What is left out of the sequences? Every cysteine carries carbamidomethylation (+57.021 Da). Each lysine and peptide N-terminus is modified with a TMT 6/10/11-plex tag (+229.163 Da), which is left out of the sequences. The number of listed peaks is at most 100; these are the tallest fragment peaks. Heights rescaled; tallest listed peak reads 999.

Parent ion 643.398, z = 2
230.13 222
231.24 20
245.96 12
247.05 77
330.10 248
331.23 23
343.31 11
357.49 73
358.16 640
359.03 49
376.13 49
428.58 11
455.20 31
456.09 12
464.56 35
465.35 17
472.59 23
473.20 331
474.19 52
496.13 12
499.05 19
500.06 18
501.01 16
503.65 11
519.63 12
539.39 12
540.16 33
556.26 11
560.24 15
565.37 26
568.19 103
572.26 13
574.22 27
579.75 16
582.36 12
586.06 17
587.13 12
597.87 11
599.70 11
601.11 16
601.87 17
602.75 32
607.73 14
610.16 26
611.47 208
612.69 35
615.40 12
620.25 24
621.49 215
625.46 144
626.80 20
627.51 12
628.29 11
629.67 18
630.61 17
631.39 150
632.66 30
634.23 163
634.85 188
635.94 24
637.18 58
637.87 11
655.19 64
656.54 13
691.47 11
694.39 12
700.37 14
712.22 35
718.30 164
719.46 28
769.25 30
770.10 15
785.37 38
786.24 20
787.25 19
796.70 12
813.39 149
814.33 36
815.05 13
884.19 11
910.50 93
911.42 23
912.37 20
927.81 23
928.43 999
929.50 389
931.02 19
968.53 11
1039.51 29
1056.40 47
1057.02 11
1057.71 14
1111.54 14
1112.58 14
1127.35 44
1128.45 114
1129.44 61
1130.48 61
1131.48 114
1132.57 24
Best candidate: QPLSGTPK
Probability: 0.99
Other possibilities: nothing close
Modified residues: only the fixed ones; Molecular formula: C52[13C]8H102N12[15N]2O16; Theoretical neutral mass: 1284.7807 Da; Share of listed intensity explained: 58%; Bond coverage: 6 of 7; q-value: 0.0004; Protein match: Swi5-dependent recombination DNA repair protein 1 homolog (Sfr1, Q8BP27); Measured neutral mass: 1284.781 Da; Residues whose order the peaks leave open: P2-L3
Assignments: 330.10 a1, 358.16 b1, 376.13 y1, 473.20 y2, 474.19 y2 isotope, 540.16 a3, 568.19 b3, 574.22 y3, 631.39 y4, 634.23 prec-H2O^2+, 637.18 b4-H2O, 655.19 b4, 712.22 b5, 718.30 y5, 719.46 y5 isotope, 785.37 a6, 813.39 b6, 910.50 b7, 928.43 y7, 929.50 y7 isotope

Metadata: Species in the dataset: Homo sapiens and Mus musculus. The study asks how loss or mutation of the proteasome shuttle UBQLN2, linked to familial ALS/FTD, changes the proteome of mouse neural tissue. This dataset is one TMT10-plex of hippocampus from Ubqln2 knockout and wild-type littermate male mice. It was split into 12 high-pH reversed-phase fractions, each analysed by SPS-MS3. The sample: material: hippocampus; tmt channels: Ubqln2 knockout and wild type littermates mixed; method: TMT10-plex SPS-MS3, Orbitrap Fusion; fraction: 10. The enzyme used for digestion was trypsin. Fragmentation used: CID. Low-resolution MS/MS; allow 0.5 m/z on fragment masses.